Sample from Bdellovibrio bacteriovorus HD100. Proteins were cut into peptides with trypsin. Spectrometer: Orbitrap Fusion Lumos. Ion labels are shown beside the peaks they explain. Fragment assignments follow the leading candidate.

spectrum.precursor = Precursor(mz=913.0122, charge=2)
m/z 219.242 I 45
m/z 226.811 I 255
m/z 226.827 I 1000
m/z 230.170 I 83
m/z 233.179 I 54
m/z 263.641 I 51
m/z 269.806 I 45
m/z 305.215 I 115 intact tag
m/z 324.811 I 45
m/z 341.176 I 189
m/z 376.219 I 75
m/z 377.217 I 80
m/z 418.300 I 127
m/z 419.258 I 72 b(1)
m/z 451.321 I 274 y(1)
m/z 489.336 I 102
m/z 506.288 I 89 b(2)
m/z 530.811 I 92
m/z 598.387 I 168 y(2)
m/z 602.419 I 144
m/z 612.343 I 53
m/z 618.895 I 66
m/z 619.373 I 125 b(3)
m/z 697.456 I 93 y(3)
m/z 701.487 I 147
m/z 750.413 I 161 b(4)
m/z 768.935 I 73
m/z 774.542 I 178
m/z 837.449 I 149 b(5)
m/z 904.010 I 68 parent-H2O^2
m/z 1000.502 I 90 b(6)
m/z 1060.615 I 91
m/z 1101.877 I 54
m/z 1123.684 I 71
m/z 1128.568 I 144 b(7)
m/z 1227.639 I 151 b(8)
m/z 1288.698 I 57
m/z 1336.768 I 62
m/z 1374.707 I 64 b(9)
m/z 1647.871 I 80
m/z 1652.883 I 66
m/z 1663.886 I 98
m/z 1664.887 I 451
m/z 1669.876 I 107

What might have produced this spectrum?
[TMTpro]-NSLMSYQVFK[TMTpro], 99%

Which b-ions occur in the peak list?
b1, b2, b3, b4, b5, b6, b7, b8 and b9.

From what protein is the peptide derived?
Cytochrome c domain-containing protein (Bd2529, Q6MK81), residues 108 to 117.